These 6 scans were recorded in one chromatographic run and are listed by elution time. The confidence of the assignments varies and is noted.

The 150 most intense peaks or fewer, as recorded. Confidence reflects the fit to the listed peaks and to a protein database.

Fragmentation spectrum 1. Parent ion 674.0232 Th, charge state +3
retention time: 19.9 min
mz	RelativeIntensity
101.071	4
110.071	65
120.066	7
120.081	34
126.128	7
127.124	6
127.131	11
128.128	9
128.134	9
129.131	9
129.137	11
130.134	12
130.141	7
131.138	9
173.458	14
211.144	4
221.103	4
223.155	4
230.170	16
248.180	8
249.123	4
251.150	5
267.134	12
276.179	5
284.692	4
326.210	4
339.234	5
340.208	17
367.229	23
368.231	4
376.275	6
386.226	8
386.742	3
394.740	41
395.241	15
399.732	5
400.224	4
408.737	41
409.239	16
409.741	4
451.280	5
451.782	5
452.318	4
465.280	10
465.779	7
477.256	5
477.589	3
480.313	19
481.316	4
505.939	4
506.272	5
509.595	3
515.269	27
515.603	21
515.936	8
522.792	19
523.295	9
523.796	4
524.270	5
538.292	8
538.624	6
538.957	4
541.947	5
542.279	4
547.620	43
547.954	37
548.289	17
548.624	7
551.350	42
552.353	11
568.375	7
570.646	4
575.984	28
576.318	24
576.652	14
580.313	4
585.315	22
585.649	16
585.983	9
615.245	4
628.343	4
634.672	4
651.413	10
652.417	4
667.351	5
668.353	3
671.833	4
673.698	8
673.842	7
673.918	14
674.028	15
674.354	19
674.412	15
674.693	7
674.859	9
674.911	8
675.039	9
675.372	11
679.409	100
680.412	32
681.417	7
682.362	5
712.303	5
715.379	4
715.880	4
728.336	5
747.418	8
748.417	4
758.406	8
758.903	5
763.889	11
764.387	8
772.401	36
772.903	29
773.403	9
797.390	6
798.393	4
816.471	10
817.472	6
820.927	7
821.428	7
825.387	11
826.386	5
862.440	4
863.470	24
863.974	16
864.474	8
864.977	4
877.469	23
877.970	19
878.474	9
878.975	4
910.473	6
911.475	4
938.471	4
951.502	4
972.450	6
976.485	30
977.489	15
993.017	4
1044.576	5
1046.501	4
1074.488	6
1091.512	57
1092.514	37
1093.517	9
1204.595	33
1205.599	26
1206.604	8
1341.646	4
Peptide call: [TMT6plex]-HLAQHLN[Deamidated]NDRNPLFT
Est. probability: 99%
Alternative assignments: nothing close
Modifications: a TMT 6/10/11-plex tag on the N-terminus and deamidation on N7; Formula: C86[13C]4H139N26[15N]O26; Explained intensity: 60%; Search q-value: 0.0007; Source protein: Semenogelin-1 (SEMG1, P04279)
Marked peaks:
  101.071 imm. Q
  110.071 imm. H
  120.066 y1
  120.081 imm. F
  126.128 reporter
  127.124 reporter
  127.131 reporter
  128.128 reporter
  128.134 reporter
  129.131 reporter
  129.137 reporter
  130.134 reporter
  130.141 reporter
  131.138 reporter
  211.144 int(PL)
  223.155 int(HL-CO)
  230.170 intact tag
  249.123 y2-H2O
  251.150 int(HL)
  267.134 y2
  276.179 b3^2+
  339.234 a1
  340.208 b4^2+
  367.229 b1
  368.231 b1 isotope
  399.732 b5-H2O^2+
  400.224 b5-NH3^2+
  408.737 b5^2+
  409.239 b5^2+ isotope
  409.741 b5^2+ 2nd isotope
  452.318 a2
  465.280 b6^2+
  465.779 b6^2+ isotope
  480.313 b2
  481.316 b2 isotope
  522.792 b7^2+
  523.295 b7^2+ isotope
  523.796 b7^2+ 2nd isotope
  551.350 b3
  552.353 b3 isotope
  651.413 a4
  652.417 a4 isotope
  674.028 parent^3+
  679.409 b4
  680.412 b4 isotope
  681.417 b4 2nd isotope
  715.379 b10^2+
  715.880 b10^2+ isotope
  747.418 y6
  748.417 y6 isotope
  763.889 b11-NH3^2+
  764.387 b11-NH3^2+ isotope
  772.401 b11^2+
  772.903 b11^2+ isotope
  773.403 b11^2+ 2nd isotope
  816.471 b5
  817.472 b5 isotope
  820.927 b12^2+
  821.428 b12^2+ isotope
  862.440 y7
  877.469 b13^2+
  877.970 b13^2+ isotope
  878.474 b13^2+ 2nd isotope
  878.975 b13^2+ 3rd isotope
  976.485 y8
  977.489 y8 isotope
  1044.576 b7
  1074.488 y9-NH3
  1091.512 y9
  1092.514 y9 isotope
  1093.517 y9 2nd isotope
  1204.595 y10
  1205.599 y10 isotope
  1206.604 y10 2nd isotope
  1341.646 y11

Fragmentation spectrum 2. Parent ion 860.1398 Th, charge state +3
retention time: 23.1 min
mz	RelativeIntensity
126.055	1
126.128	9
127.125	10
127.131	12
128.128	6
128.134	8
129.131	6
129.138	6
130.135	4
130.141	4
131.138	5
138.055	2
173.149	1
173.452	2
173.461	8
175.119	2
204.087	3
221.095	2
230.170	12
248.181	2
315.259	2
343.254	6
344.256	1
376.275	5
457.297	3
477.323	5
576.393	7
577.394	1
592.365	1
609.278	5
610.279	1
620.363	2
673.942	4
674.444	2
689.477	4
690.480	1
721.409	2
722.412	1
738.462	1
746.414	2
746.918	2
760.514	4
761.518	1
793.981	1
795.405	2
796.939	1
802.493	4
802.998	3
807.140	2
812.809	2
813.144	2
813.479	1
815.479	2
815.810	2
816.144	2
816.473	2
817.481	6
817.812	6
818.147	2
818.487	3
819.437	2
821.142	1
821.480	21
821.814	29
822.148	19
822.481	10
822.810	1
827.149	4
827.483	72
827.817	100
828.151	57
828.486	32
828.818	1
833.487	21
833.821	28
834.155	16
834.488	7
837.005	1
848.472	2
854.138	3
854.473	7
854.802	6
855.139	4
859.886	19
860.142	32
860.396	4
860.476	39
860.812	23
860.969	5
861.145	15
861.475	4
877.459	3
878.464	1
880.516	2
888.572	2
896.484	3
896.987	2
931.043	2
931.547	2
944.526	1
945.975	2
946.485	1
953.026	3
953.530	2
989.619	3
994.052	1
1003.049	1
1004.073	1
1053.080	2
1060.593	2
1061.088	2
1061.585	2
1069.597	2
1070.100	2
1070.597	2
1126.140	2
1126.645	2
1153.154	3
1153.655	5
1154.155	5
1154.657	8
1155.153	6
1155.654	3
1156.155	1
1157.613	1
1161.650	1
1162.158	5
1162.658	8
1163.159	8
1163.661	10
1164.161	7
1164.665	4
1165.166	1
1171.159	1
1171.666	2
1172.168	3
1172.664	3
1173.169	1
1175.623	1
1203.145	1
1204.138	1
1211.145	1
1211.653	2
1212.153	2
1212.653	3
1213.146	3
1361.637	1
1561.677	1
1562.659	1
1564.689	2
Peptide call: [TMT6plex]-LNYTSS[Phospho]QEK[TMT6plex]TQAIVTK[TMT6plex]
Est. probability: 98%
Alternative assignments: nothing close
Modifications: a TMT 6/10/11-plex tag on the N-terminus, phosphorylation on S6, a TMT 6/10/11-plex tag on K9 and a TMT 6/10/11-plex tag on K16; Formula: C102[13C]12H192N24[15N]3O37P; Explained intensity: 60%; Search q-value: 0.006; Source protein: Testis-specific expressed protein 55 (TEX55, Q96M34)
Marked peaks:
  126.128 reporter
  127.125 reporter
  127.131 reporter
  128.128 reporter
  128.134 reporter
  129.131 reporter
  129.138 reporter
  130.135 reporter
  130.141 reporter
  131.138 reporter
  230.170 intact tag
  315.259 a1
  343.254 b1
  344.256 b1 isotope
  376.275 y1
  457.297 b2
  477.323 y2
  576.393 y3
  577.394 y3 isotope
  592.365 a3
  620.363 b3
  673.942 y8^2+
  674.444 y8^2+ isotope
  689.477 y4
  690.480 y4 isotope
  721.409 b4
  722.412 b4 isotope
  738.462 y9^2+
  746.414 b9-H3PO4^2+
  746.918 b9-H3PO4^2+ isotope
  760.514 y5
  761.518 y5 isotope
  793.981 y10-NH3^2+
  795.405 b9^2+
  796.939 b10-H3PO4^2+
  802.493 y10^2+
  802.998 y10^2+ isotope
  827.483 parent-H3PO4^3+
  827.817 parent-H3PO4^3+ isotope
  828.151 parent-H3PO4^3+ 2nd isotope
  828.486 parent-H3PO4^3+ 3rd isotope
  837.005 y11-H3PO4^2+
  854.138 parent-H2O^3+
  854.473 parent-NH3^3+
  854.802 parent-NH3^3+ isotope
  855.139 parent-NH3^3+ 2nd isotope
  860.142 parent^3+
  860.476 parent^3+ isotope
  860.812 parent^3+ 2nd isotope
  861.145 parent^3+ 3rd isotope
  877.459 b6-H3PO4
  878.464 b6-H3PO4 isotope
  880.516 y12-H3PO4^2+
  888.572 y6
  896.484 b12-H3PO4^2+
  896.987 b12-H3PO4^2+ isotope
  931.043 y13-H3PO4^2+
  931.547 y13-H3PO4^2+ isotope
  953.026 b13-H3PO4^2+
  953.530 b13-H3PO4^2+ isotope
  989.619 y7
  1053.080 b15-H3PO4^2+
  1069.597 y15-H3PO4^2+
  1070.100 y15-H3PO4^2+ isotope
  1070.597 y15-H3PO4^2+ 2nd isotope

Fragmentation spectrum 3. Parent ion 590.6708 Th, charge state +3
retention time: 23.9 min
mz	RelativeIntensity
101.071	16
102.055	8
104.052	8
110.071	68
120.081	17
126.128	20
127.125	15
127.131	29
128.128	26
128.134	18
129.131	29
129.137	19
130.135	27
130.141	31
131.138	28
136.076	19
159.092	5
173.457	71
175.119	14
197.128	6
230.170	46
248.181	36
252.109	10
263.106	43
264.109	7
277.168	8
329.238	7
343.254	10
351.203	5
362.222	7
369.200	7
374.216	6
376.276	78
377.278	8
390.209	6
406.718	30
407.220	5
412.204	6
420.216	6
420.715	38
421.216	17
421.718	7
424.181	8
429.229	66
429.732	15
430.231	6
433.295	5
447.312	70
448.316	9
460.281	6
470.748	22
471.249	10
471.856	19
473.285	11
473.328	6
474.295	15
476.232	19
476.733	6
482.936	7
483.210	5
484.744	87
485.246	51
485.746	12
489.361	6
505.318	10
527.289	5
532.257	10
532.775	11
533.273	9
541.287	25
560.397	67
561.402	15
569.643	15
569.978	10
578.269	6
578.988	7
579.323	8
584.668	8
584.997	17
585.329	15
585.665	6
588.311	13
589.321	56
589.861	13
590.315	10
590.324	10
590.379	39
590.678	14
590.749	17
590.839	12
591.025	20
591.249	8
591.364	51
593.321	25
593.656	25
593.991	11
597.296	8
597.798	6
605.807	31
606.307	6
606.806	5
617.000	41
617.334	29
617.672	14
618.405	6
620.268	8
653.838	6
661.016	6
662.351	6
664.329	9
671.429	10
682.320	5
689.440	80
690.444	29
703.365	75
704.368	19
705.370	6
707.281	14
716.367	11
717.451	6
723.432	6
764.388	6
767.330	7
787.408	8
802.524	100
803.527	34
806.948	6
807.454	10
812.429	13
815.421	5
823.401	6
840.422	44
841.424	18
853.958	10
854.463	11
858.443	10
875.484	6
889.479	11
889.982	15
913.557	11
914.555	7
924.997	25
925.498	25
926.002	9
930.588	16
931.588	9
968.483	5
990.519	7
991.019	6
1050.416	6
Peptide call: [TMT6plex]-LMN[Deamidated]NHQLELAK[TMT6plex]
Est. probability: 60%
Alternative assignments: [TMT6plex]-LMNN[Deamidated]HQLELAK[TMT6plex] (40%)
Source protein: UDP-N-acetylglucosamine transferase subunit ALG13 (ALG13, Q9NP73)
Marked peaks, assuming the first:
  101.071 imm. Q
  102.055 imm. E
  104.052 imm. M
  110.071 imm. H
  126.128 reporter
  127.125 reporter
  127.131 reporter
  128.128 reporter
  128.134 reporter
  129.131 reporter
  129.137 reporter
  130.135 reporter
  130.141 reporter
  131.138 reporter
  230.170 intact tag
  252.109 int(NH)
  343.254 b1
  376.276 y1
  377.278 y1 isotope
  412.204 b5-NH3^2+
  420.715 b5^2+
  421.216 b5^2+ isotope
  421.718 b5^2+ 2nd isotope
  447.312 y2
  448.316 y2 isotope
  474.295 b2
  476.232 b6-NH3^2+
  476.733 b6-NH3^2+ isotope
  484.744 b6^2+
  485.246 b6^2+ isotope
  485.746 b6^2+ 2nd isotope
  532.775 b7-NH3^2+
  533.273 b7-NH3^2+ isotope
  541.287 b7^2+
  560.397 y3
  561.402 y3 isotope
  584.668 parent-H2O^3+
  584.997 parent-NH3^3+
  585.329 parent-NH3^3+ isotope
  585.665 parent-NH3^3+ 2nd isotope
  597.296 b8-NH3^2+
  597.798 b8-NH3^2+ isotope
  605.807 b8^2+
  606.307 b8^2+ isotope
  606.806 b8^2+ 2nd isotope
  653.838 b9-NH3^2+
  662.351 b9^2+
  671.429 y4-H2O
  689.440 y4
  690.444 y4 isotope
  703.365 b4
  704.368 b4 isotope
  705.370 b4 2nd isotope
  802.524 y5
  803.527 y5 isotope
  812.429 a5
  823.401 b5-NH3
  840.422 b5
  841.424 b5 isotope
  913.557 y6-NH3
  914.555 y6-NH3 isotope
  930.588 y6
  931.588 y6 isotope
  968.483 b6

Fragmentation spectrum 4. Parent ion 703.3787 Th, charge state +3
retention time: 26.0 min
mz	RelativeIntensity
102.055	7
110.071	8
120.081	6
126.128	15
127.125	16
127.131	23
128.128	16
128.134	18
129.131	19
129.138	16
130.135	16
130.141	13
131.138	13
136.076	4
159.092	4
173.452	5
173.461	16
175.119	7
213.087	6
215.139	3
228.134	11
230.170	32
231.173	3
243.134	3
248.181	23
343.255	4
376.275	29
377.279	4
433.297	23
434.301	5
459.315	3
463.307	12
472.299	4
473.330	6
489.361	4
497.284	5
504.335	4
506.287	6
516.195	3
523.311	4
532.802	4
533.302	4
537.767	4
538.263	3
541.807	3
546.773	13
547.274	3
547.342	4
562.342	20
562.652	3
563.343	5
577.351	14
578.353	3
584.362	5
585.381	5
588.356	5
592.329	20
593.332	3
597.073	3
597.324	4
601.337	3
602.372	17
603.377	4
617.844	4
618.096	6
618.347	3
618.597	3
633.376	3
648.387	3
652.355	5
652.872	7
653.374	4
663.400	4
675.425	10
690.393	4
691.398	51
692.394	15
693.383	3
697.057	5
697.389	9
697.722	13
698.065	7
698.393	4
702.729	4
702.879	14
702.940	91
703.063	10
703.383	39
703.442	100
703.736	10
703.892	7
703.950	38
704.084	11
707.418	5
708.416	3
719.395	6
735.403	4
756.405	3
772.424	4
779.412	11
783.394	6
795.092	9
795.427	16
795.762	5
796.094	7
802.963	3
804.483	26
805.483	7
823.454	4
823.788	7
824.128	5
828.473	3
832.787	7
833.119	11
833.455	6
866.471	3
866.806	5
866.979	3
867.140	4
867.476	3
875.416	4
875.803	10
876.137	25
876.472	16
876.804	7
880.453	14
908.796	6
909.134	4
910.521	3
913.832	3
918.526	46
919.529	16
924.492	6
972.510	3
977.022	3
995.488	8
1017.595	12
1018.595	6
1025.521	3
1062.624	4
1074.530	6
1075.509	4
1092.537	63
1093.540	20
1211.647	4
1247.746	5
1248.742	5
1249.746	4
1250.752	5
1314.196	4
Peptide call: [TMT6plex]-ALSTPPNTAELMEM[Oxidation]K[TMT6plex] isolated at M+1
Est. probability: 90%
Alternative assignments: nothing close
Modifications: a TMT 6/10/11-plex tag on the N-terminus, oxidation on M14 and a TMT 6/10/11-plex tag on K15; Formula: C85[13C]8H157N19[15N]2O29S2; Explained intensity: 21%; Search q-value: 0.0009; Source protein: Dynein axonemal heavy chain 7 (DNAH7, Q8WXX0)
Marked peaks:
  102.055 imm. E
  126.128 reporter
  127.125 reporter
  127.131 reporter
  128.128 reporter
  128.134 reporter
  129.131 reporter
  129.138 reporter
  130.135 reporter
  130.141 reporter
  131.138 reporter
  230.170 intact tag
  231.173 intact tag isotope
  376.275 y1
  377.279 y1 isotope
  459.315 y2-CH4SO
  473.330 a3
  506.287 y2-NH3
  523.311 y2
  584.362 b4-H2O
  588.356 y3-CH4SO
  602.372 b4
  603.377 b4 isotope
  652.355 y3
  719.395 y4-CH4SO
  783.394 y4
  910.521 b7
  1025.521 y6
  1211.647 b10

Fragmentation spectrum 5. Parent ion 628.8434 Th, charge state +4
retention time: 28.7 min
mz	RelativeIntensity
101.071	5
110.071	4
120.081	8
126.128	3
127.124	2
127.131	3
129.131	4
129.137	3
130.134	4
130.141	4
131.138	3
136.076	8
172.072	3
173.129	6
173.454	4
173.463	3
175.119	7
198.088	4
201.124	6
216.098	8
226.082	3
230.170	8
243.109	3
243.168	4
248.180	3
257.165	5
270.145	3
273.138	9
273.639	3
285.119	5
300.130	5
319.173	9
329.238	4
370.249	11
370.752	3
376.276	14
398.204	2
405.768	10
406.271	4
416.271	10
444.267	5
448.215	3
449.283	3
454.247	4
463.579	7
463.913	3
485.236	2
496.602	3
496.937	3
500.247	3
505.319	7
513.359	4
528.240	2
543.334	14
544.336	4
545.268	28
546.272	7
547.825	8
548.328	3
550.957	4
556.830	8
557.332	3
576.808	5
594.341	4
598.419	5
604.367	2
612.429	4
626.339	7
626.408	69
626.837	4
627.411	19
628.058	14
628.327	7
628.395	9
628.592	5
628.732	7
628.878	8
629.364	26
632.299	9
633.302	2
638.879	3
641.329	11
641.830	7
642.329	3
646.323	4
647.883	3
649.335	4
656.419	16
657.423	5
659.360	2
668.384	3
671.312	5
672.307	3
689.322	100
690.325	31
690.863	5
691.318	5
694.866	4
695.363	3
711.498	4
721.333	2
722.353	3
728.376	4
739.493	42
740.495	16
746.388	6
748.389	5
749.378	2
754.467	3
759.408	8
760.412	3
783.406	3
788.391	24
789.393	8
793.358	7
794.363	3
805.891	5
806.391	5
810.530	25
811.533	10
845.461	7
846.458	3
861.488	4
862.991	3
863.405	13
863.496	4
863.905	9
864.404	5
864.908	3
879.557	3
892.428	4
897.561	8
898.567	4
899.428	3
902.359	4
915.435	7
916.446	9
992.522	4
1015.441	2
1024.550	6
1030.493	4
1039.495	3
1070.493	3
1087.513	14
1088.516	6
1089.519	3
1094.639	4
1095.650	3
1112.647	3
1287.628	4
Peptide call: [TMT6plex]-VSPLLASQSLSIGNQVGSPESGR
Est. probability: 99%
Alternative assignments: nothing close
Modifications: a TMT 6/10/11-plex tag on the N-terminus; Formula: C104[13C]4H183N30[15N]O37; Explained intensity: 54%; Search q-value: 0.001; Source protein: Acrosin-binding protein (ACRBP, Q8NEB7); Peptide ends: one end was not made by the enzyme
Marked peaks:
  101.071 imm. Q
  126.128 reporter
  127.124 reporter
  127.131 reporter
  129.131 reporter
  129.137 reporter
  130.134 reporter
  130.141 reporter
  131.138 reporter
  172.072 int(GN)
  173.129 int(SL-CO)
  175.119 y1
  201.124 int(SL)
  216.098 y4-NH3^2+
  230.170 intact tag
  243.109 int(NQ)
  273.138 y5^2+
  273.639 y5^2+ isotope
  300.130 int(GNQ)
  319.173 y3
  329.238 b1
  416.271 b2
  448.215 y4
  528.240 y5-NH3
  545.268 y5
  546.272 y5 isotope
  626.408 b4
  627.411 b4 isotope
  632.299 y6
  633.302 y6 isotope
  671.312 y7-H2O
  689.322 y7
  690.325 y7 isotope
  711.498 a5
  739.493 b5
  740.495 b5 isotope
  788.391 y8
  789.393 y8 isotope
  810.530 b6
  811.533 b6 isotope
  879.557 b7-H2O
  897.561 b7
  898.567 b7 isotope
  899.428 y9-NH3
  916.446 y9
  1030.493 y10
  1070.493 y11-NH3
  1087.513 y11
  1088.516 y11 isotope
  1089.519 y11 2nd isotope
  1094.639 b9-H2O
  1095.650 b9-H2O isotope
  1112.647 b9
  1287.628 y13

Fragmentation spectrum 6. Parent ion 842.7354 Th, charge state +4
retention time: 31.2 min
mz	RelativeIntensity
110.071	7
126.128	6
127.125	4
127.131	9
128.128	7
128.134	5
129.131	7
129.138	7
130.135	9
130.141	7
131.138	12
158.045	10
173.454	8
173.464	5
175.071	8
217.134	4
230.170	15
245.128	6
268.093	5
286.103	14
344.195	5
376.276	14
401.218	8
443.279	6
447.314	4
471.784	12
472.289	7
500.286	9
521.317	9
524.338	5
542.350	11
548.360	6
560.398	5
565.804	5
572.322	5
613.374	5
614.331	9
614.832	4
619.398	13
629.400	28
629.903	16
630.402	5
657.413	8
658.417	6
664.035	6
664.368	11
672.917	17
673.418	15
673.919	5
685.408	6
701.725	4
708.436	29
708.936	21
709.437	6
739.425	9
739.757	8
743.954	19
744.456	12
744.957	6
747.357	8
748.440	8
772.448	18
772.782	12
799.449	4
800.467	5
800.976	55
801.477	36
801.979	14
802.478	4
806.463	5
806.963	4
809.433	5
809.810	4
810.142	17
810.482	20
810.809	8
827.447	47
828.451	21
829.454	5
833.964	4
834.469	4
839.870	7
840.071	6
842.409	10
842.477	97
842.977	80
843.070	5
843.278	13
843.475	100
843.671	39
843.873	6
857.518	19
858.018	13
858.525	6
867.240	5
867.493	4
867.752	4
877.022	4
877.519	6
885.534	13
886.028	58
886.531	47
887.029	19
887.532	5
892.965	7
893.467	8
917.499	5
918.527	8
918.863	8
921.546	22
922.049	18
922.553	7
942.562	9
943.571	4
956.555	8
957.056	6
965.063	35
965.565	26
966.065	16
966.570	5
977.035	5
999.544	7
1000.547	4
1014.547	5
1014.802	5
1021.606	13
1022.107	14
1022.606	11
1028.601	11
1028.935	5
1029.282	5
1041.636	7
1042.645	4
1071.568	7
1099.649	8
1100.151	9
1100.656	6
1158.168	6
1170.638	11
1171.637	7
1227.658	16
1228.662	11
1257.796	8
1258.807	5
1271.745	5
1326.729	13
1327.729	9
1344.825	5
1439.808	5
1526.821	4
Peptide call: [TMT6plex]-GQPSK[Succinyl]PFVGVLSAGINAASPNK[TMT6plex]ELAK[TMT6plex]
Est. probability: 90%
Alternative assignments: nothing close
Modifications: a TMT 6/10/11-plex tag on the N-terminus, succinylation on K5, a TMT 6/10/11-plex tag on K22 and a TMT 6/10/11-plex tag on K26; Formula: C143[13C]12H254N35[15N]3O44; Explained intensity: 55%; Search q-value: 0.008; Source protein: Maltose/maltodextrin-binding periplasmic protein (malE, P0AEX9)
Marked peaks:
  126.128 reporter
  127.125 reporter
  127.131 reporter
  128.128 reporter
  128.134 reporter
  129.131 reporter
  129.138 reporter
  130.135 reporter
  130.141 reporter
  131.138 reporter
  217.134 int(PF-CO)
  230.170 intact tag
  245.128 int(PF)
  344.195 int(PFV)
  376.276 y1
  401.218 int(PFVG)
  447.314 y2
  500.286 int(PFVGV)
  560.398 y3
  613.374 int(PFVGVL)
  614.331 b9^2+
  614.832 b9^2+ isotope
  629.400 y7^2+
  629.903 y7^2+ isotope
  630.402 y7^2+ 2nd isotope
  672.917 y8^2+
  673.418 y8^2+ isotope
  673.919 y8^2+ 2nd isotope
  708.436 y9^2+
  708.936 y9^2+ isotope
  709.437 y9^2+ 2nd isotope
  743.954 y10^2+
  744.456 y10^2+ isotope
  744.957 y10^2+ 2nd isotope
  799.449 b13^2+
  800.976 y11^2+
  801.477 y11^2+ isotope
  801.979 y11^2+ 2nd isotope
  802.478 y11^2+ 3rd isotope
  809.433 b5-H2O
  827.447 b5
  828.451 b5 isotope
  829.454 b5 2nd isotope
  857.518 y12^2+
  858.018 y12^2+ isotope
  858.525 y12^2+ 2nd isotope
  877.022 y13-H2O^2+
  877.519 y13-NH3^2+
  886.028 y13^2+
  886.531 y13^2+ isotope
  887.029 y13^2+ 2nd isotope
  887.532 y13^2+ 3rd isotope
  921.546 y14^2+
  922.049 y14^2+ isotope
  922.553 y14^2+ 2nd isotope
  956.555 y15-NH3^2+
  957.056 y15-NH3^2+ isotope
  965.063 y15^2+
  965.565 y15^2+ isotope
  966.065 y15^2+ 2nd isotope
  966.570 y15^2+ 3rd isotope
  977.035 b17^2+
  1021.606 y16^2+
  1022.107 y16^2+ isotope
  1022.606 y16^2+ 2nd isotope
  1071.568 b7
  1099.649 y18^2+
  1100.151 y18^2+ isotope
  1100.656 y18^2+ 2nd isotope
  1170.638 b8
  1171.637 b8 isotope
  1227.658 b9
  1228.662 b9 isotope
  1257.796 y7
  1258.807 y7 isotope
  1326.729 b10
  1327.729 b10 isotope
  1344.825 y8
  1439.808 b11

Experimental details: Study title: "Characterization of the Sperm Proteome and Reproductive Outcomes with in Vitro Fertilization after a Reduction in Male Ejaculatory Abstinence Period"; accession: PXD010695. Sample origin: Homo sapiens. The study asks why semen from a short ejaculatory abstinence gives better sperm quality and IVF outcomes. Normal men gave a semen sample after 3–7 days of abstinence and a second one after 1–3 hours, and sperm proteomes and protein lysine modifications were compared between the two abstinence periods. Experimental condition: material: sperm from semen; clinical group: normal. Cleaved with trypsin. Precursors were fragmented using HCD; instrument: Orbitrap Fusion.